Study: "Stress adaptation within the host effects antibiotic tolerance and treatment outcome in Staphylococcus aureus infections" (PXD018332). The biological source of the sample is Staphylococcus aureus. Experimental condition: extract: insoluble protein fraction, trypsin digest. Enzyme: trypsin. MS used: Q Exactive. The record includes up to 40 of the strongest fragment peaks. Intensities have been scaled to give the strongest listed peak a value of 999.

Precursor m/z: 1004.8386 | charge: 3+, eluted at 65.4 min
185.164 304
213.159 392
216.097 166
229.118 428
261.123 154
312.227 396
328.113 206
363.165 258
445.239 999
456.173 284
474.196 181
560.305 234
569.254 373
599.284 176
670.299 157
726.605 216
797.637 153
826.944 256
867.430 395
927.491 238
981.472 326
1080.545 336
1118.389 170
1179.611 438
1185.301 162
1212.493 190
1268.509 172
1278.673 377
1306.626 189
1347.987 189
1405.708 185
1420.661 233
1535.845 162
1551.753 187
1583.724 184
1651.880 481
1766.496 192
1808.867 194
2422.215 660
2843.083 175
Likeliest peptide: VEFNTPDDQITTPYIVVVNGHIDPNSK (confidence 90%)
PTMs: none
Elemental formula: C134H206N34O45
Calculated mass: 3011.4876 Da
Intensity explained: 66%
Bonds covered: 10 of 26
Neutral mass: 3011.494 Da
Fragment matches:
185.164  int(IV-CO)
213.159  int(IV)
216.097  int(NT)
229.118  b2
261.123  int(PY)
312.227  int(IVV)
328.113  int(PDD)
363.165  int(FNT)
445.239  y4
456.173  int(PDDQ)
569.254  int(PDDQI)
670.299  int(PDDQIT)
867.430  y8
927.491  y17^2
981.472  y9
1080.545  y10
1179.611  y11
1278.673  y12
1651.880  y15
2422.215  y22